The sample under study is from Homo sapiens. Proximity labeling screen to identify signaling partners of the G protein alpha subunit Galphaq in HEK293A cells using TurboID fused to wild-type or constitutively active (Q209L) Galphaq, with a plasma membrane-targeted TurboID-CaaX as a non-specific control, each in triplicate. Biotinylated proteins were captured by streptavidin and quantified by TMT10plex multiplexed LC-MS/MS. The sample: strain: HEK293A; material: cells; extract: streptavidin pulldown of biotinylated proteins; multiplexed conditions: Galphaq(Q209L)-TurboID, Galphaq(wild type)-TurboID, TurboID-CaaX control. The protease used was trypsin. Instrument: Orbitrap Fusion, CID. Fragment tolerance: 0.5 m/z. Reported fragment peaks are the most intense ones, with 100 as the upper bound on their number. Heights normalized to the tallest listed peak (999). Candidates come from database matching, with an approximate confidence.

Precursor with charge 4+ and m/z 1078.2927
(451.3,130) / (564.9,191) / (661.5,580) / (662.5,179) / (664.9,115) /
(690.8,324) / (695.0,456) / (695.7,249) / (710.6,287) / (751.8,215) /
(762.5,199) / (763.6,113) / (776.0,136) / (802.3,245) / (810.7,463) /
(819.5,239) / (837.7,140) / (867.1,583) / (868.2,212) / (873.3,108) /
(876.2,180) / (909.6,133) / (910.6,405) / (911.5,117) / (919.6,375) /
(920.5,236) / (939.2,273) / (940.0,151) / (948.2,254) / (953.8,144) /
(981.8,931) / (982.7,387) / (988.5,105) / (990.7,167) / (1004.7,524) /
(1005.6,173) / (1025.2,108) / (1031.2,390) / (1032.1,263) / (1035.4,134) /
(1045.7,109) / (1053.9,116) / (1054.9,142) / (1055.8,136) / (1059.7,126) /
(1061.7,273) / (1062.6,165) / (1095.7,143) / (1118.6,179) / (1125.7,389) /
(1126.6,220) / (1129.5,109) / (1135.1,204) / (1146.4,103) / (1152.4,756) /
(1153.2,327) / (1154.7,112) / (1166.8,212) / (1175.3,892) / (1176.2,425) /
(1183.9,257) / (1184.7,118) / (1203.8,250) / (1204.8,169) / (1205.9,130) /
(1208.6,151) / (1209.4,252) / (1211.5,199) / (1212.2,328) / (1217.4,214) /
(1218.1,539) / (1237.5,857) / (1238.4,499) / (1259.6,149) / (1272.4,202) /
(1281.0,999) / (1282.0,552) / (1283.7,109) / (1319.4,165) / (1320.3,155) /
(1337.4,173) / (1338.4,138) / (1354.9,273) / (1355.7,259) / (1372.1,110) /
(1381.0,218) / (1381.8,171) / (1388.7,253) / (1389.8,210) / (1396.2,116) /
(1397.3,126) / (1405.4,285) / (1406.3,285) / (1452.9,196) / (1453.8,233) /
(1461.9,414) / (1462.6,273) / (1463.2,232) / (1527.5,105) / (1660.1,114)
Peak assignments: 451.3 y1 +K[TMTpro], 661.5 y3 +PL, 762.5 y4 +T, 909.6 y5 +F, 1154.7 y8 +SSA, 1388.7 y10 +PH, 695.0 y10 2+, 837.7 y13 2+ +ATL, 981.8 y16 2+ +GC[Carbamidomethyl]A, 1031.2 y17 2+ +V, 1152.4 y19 2+ +NQ, 1208.6 y20 2+ +L, 1237.5 y21 2+ +G, 1281.0 y22 2+ +S, 1337.4 y23 2+ +L, 1381.0 y24 2+ +S, 988.5 b6, 1146.4 b8 +SA, 1259.6 b9 +L, 710.6 b10 2+ +C[Carbamidomethyl], 776.0 b11 2+ +M, 876.2 b13 2+ +SL, 919.6 b14 2+ +S, 948.2 b15 2+ +G, 1004.7 b16 2+ +L, 1061.7 b17 2+ +N, 1125.7 b18 2+ +Q, 1175.3 b19 2+ +V, 1203.8 b20 2+ +G, 1283.7 b21 2+ +C[Carbamidomethyl], 1319.4 b22 2+ +A, 1354.9 b23 2+ +A, 1405.4 b24 2+ +T, 1461.9 b25 2+ +L, 1129.5 b8-NH3, 1452.9 b25-H2O 2+, 873.3 b5 or y14 2+, 662.5 y3 iso1, 763.6 y4 iso1, 1389.8 y10 iso1
Proposed peptides:
  [TMTpro]-SQHTDDSALC[Carbamidomethyl]MSLSGLNQVGC[Carbamidomethyl]AATLPHSSAFTPLK[TMTpro] (0.99)
Chemical formula: C171[13C]14H299N47[15N]4O60S3; Precursor mass error: -0.2 ppm; Matched intensity: 48%; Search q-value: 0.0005; Taxon: Homo sapiens; Residues the ladder does not order: S1-D6, S7-A8, P26-H27, S28-A30, P33-L34